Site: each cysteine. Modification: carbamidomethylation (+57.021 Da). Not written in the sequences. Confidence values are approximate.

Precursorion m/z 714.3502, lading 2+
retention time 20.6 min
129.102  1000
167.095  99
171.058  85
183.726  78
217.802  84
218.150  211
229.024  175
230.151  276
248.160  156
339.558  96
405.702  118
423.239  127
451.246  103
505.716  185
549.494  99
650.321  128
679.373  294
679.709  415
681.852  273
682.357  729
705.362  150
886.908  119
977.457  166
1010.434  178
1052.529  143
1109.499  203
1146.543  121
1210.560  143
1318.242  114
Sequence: KANHPM[+15.9949]DAEVTKA
ID confidence: 90%
Formula: C59H98N18O21S; Theoretical neutral mass: 1426.6875 Da; Mass error: -1.1 ppm; Explained intensity: 20%; Bonds covered: 4 of 12; From protein: AP-2 complex subunit alpha-1 (AP2A1, O95782); Position in protein: 894-906; Protein's organism: Homo sapiens; Measured neutral mass: 1426.686 Da
Peak assignments:
- 218.150: y_2
- 977.457: y_9
- 451.246: b_4
- 1010.434: b_9
- 505.716: b_9++
- 1109.499: b_10
- 1210.560: b_11

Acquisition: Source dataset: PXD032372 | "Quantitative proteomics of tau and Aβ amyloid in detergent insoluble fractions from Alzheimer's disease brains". Sample species: Homo sapiens. The sample: material: frontal cortex; clinical group: Alzheimer's disease. The digest was prepared with Lys-N. Setup: Orbitrap Eclipse, HCD.